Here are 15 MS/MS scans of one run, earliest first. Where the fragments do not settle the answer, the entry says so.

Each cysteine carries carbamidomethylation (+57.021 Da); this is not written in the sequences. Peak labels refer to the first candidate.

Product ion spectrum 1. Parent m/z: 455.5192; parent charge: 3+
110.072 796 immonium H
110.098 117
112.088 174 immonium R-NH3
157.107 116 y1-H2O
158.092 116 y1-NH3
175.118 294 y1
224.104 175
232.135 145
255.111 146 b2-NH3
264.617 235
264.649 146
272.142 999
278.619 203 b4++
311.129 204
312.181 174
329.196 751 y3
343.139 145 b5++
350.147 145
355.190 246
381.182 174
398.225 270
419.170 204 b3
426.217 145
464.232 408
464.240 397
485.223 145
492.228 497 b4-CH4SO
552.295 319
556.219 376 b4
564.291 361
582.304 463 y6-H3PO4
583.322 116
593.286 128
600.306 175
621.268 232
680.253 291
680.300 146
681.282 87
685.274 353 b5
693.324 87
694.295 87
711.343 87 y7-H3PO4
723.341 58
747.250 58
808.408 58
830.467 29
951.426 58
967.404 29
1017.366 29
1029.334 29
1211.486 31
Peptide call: RDM[Oxidation]HEPSS[Phospho]PGR (75%) / RDM[Oxidation]HEPS[Phospho]SPGR (25%)

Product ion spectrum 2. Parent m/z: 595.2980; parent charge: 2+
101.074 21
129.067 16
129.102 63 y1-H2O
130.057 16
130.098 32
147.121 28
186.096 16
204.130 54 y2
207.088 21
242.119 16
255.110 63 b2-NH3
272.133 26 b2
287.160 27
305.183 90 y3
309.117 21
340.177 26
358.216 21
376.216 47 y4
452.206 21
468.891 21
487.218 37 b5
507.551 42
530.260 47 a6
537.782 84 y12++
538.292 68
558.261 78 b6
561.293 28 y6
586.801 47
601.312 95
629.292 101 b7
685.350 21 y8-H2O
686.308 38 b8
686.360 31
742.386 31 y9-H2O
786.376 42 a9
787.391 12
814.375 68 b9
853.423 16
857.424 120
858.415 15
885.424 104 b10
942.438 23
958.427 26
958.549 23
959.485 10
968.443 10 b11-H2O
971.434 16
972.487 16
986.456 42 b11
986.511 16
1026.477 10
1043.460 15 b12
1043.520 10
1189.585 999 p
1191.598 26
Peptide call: DRASGAAGQATGK (99%)
Modifications: none; Formula: C46H80N18O19; Mass error: -2.7 ppm; Share of listed intensity explained: 69%; Bonds covered: 10 of 12; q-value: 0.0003; Order not shown by the fragments: A3-G5

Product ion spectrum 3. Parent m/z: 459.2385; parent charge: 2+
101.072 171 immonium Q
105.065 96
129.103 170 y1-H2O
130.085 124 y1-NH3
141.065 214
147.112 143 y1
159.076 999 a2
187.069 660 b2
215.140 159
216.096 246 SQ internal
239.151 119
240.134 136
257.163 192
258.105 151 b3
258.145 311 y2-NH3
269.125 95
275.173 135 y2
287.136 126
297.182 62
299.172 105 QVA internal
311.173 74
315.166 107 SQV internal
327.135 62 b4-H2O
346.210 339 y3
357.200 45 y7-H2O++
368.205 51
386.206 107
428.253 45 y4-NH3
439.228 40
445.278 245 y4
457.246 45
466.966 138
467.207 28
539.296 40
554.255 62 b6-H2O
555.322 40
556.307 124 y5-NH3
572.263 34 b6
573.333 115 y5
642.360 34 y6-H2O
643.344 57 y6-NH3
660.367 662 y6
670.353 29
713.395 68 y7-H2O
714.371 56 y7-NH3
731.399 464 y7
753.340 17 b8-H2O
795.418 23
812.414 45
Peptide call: DAASQVAQK (99%)
Modifications: none; Formula: C37H64N12O15; Mass error: +1.1 ppm; Share of listed intensity explained: 76%; Bonds covered: 7 of 8; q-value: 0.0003; Order not shown by the fragments: D1-A2

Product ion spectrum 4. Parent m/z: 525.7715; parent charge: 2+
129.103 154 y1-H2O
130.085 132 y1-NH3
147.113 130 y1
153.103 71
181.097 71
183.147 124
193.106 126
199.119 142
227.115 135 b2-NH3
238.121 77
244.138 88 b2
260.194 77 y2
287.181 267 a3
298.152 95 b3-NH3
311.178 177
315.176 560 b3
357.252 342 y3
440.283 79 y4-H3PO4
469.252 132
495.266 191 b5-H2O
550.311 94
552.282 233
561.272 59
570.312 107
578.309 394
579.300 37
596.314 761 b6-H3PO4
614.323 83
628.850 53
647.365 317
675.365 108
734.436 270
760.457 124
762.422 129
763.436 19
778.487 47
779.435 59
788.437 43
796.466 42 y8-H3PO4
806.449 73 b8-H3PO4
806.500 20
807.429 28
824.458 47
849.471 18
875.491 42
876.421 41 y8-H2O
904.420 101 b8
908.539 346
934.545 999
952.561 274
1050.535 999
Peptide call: RSAPTT[Phospho]PIK (80%) / RSAPT[Phospho]TPIK (15%)

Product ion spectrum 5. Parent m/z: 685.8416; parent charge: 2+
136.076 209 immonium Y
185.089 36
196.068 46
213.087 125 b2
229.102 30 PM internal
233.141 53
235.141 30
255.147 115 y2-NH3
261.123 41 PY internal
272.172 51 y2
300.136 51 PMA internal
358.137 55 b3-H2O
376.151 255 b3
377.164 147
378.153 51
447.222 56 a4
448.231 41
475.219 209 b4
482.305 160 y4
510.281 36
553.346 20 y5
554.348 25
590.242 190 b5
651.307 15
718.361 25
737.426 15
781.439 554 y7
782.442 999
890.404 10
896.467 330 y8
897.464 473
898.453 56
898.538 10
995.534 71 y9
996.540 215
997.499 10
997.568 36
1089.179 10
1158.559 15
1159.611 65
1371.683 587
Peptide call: DPYVDPMAPLPR (99%)
Modifications: none; Formula: C62H95N15O18S; Mass error: -1.0 ppm; Share of listed intensity explained: 46%; Bonds covered: 7 of 11; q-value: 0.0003; Order not shown by the fragments: D1-P2, P6-M7, P9-L10, P11-R12

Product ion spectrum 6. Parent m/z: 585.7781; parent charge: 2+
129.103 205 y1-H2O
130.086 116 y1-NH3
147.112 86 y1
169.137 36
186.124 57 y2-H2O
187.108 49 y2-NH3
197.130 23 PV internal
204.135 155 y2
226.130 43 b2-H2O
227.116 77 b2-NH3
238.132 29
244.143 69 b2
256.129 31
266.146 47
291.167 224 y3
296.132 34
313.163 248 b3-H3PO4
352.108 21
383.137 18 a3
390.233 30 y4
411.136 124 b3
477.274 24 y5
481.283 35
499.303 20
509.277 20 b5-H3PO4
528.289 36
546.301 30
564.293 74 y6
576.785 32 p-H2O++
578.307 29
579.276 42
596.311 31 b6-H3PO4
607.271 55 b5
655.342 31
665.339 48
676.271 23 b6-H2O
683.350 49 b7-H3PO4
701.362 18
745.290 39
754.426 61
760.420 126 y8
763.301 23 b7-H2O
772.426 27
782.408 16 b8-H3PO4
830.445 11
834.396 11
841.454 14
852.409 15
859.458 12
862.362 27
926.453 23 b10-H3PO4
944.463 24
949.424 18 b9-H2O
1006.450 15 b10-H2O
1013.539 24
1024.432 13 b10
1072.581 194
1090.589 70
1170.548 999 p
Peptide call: SRS[Phospho]PVSSVSGK (98%)
Modifications: phosphorylation on S3; Formula: C44H80N15O20P; Mass error: -2.2 ppm; Share of listed intensity explained: 75%; Bonds covered: 8 of 10; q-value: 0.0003; Order not shown by the fragments: S1-R2, P4-V5

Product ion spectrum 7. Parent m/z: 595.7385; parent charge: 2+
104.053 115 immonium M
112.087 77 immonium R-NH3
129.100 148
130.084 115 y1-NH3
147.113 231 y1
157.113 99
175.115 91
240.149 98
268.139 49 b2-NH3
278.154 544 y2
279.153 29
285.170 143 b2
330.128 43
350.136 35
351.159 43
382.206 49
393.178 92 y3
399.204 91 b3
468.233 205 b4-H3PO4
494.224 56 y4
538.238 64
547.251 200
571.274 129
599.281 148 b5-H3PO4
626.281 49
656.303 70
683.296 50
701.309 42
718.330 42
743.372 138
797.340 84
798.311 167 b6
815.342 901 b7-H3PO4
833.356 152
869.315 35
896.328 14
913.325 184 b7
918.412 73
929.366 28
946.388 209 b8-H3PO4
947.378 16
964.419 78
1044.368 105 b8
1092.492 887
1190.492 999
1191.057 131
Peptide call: RQNS[Phospho]MTDMK (99%)
Modifications: phosphorylation on S4; Formula: C42H76N15O19PS2; Mass error: +0.3 ppm; Share of listed intensity explained: 47%; Bonds covered: 6 of 8; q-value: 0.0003; Order not shown by the fragments: R1-Q2, S4-M5

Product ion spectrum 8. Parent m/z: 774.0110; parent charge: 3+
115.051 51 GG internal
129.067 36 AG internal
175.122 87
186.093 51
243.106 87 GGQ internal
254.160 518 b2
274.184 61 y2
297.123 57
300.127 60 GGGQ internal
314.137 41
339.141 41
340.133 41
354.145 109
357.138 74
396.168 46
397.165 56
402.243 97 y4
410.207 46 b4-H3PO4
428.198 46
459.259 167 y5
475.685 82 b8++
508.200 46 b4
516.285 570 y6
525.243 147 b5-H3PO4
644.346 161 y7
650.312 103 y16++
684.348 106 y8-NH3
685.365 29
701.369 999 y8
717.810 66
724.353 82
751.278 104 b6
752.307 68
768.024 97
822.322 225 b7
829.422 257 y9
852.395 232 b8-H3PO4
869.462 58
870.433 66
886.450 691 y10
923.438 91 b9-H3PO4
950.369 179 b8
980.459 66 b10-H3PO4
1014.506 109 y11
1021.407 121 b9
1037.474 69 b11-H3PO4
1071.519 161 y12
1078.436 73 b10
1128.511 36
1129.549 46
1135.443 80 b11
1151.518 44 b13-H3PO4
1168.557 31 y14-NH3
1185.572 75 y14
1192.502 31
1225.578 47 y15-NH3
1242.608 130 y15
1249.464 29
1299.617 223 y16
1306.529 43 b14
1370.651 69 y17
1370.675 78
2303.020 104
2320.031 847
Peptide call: RPSS[Phospho]DQAQAGGGGGQGQGQGGGAVR (50%) / RPS[Phospho]SDQAQAGGGGGQGQGQGGGAVR (50%)

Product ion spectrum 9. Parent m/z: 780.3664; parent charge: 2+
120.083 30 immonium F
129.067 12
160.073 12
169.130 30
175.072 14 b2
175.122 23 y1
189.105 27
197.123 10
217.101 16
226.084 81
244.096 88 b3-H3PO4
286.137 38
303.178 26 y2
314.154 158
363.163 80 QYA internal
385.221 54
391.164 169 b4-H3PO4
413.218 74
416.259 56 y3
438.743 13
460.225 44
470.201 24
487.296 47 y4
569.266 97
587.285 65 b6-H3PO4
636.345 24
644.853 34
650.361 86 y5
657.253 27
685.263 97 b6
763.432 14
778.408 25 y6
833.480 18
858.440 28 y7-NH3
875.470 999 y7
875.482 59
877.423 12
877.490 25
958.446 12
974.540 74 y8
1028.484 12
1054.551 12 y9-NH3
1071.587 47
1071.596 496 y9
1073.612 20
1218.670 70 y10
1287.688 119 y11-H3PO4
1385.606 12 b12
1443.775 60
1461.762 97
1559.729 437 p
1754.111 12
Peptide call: SSS[Phospho]FPVPQYALQR (90%)
Modifications: phosphorylation on S3; Formula: C67H103N18O23P; Mass error: +0.1 ppm; Share of listed intensity explained: 72%; Bonds covered: 11 of 12; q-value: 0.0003; Order not shown by the fragments: none

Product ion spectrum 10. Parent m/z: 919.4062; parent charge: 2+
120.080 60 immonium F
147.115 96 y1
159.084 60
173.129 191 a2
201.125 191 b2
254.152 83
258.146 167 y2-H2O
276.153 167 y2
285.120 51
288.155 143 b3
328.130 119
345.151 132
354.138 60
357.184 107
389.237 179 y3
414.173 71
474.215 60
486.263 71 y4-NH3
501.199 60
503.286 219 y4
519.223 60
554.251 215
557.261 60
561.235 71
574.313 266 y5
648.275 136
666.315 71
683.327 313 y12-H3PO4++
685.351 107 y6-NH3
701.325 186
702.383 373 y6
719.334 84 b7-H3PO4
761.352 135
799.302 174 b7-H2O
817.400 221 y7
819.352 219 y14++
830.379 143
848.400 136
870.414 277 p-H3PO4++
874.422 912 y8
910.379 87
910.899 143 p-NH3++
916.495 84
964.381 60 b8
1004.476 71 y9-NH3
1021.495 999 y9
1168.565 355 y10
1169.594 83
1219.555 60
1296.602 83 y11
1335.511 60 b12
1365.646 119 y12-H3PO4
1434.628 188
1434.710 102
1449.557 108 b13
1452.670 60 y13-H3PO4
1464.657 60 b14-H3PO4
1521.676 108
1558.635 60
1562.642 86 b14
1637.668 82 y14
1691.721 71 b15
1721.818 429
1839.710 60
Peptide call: SISSS[Phospho]QFFGDQANLEK (80%) / SISS[Phospho]SQFFGDQANLEK (20%)

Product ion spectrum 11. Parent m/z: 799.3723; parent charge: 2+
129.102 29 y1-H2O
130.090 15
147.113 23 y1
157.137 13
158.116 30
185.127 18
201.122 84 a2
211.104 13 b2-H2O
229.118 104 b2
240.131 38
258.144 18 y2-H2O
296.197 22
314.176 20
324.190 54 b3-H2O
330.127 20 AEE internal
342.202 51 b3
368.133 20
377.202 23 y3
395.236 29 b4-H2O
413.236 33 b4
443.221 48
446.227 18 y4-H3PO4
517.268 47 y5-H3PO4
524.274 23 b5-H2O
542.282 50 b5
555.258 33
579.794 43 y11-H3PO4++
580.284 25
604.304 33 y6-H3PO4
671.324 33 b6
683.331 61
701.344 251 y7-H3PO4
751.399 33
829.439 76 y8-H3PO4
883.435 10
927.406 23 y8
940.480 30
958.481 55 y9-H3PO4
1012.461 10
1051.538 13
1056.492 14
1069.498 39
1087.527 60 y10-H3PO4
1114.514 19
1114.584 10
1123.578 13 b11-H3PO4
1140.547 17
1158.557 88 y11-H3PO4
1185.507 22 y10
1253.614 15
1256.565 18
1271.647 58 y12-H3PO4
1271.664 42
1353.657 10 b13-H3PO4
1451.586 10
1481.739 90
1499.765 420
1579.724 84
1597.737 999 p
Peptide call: EVIAEEKPSAS[Phospho]TEK (75%) / EVIAEEKPS[Phospho]ASTEK (20%)

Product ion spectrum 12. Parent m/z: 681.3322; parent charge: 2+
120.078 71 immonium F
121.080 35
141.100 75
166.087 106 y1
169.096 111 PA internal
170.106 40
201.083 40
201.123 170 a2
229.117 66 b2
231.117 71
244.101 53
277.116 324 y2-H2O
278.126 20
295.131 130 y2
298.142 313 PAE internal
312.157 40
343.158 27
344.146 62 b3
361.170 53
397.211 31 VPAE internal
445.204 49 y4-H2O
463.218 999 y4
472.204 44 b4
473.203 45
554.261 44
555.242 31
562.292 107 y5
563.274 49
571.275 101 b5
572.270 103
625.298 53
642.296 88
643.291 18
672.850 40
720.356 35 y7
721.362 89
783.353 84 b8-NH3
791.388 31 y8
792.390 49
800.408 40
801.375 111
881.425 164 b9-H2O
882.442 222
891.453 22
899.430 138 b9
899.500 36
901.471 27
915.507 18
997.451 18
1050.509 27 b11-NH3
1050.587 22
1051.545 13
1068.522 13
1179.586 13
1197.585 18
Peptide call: DLDQVAGTVPAEF (99%)
Modifications: none; Formula: C60H92N14O22; Mass error: -0.9 ppm; Share of listed intensity explained: 66%; Bonds covered: 9 of 12; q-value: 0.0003; Order not shown by the fragments: D1-L2, G7-T8, P10-A11

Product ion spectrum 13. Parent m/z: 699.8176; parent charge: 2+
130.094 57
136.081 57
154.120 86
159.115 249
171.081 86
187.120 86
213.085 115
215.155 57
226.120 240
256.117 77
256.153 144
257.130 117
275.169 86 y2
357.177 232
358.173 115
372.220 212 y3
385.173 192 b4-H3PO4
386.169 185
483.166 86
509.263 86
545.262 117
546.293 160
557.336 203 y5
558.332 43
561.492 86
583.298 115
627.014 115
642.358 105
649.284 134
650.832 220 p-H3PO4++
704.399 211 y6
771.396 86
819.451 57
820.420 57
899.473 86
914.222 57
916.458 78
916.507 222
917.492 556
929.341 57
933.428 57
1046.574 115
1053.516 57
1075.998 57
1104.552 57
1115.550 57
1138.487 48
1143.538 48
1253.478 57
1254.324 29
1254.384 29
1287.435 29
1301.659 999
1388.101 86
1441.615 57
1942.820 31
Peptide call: S[Phospho]VSEPDFGKPQK (85%) / SVS[Phospho]EPDFGKPQK (10%)
Modifications: phosphorylation on S1; Formula: C58H92N15O23P; Mass error: -1.5 ppm; Share of listed intensity explained: 16%; Bonds covered: 4 of 11; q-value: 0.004; Order not shown by the fragments: S1-D6, G8-K9, Q11-K12

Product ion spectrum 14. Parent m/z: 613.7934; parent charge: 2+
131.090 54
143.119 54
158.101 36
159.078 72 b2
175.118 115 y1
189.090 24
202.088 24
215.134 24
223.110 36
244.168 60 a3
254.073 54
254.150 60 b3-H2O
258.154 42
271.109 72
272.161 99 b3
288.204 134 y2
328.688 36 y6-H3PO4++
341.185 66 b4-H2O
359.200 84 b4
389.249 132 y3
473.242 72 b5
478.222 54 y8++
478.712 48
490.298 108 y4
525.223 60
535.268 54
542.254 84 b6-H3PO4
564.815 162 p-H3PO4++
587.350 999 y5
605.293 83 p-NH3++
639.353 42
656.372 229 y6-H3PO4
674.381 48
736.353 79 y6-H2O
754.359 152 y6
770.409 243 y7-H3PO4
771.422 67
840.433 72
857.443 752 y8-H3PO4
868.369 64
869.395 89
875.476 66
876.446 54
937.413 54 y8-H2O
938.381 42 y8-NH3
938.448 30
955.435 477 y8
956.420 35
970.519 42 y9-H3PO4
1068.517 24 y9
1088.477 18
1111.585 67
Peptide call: TGISNS[Phospho]PTTLR (99%)
Modifications: phosphorylation on S6; Formula: C47H84N15O21P; Mass error: +1.5 ppm; Share of listed intensity explained: 79%; Bonds covered: 9 of 10; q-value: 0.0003; Order not shown by the fragments: T1-G2

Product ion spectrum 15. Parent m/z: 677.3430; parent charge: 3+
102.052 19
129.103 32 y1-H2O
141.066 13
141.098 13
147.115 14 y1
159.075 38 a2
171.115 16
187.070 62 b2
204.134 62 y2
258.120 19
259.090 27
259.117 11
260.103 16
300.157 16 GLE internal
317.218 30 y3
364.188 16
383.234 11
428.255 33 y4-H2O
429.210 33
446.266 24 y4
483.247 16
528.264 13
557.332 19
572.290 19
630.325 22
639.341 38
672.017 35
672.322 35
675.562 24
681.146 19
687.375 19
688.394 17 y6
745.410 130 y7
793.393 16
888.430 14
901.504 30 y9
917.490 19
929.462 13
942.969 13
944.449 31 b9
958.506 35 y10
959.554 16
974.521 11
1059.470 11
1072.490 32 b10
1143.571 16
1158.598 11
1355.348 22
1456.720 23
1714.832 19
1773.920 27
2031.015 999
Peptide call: DAASKREEGQGGVGLEEIGK (99%)
Modifications: none; Formula: C83H140N26O33; Mass error: -0.2 ppm; Share of listed intensity explained: 26%; Bonds covered: 10 of 19; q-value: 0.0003; Order not shown by the fragments: D1-A2, A3-G9, G12-V13, L15-E16

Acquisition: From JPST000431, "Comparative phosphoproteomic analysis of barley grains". The study asks how abscisic acid signalling through protein phosphorylation changes during after-ripening, when barley seed dormancy is lost. Phosphoproteomes of embryos from barley grains were compared. Experimental condition: organism: Hordeum vulgare; material: seed embryo; extract: phosphopeptide enrichment (HAMMOC). Proteins were cut into peptides with trypsin. Mass spectrometer: TripleTOF 5600.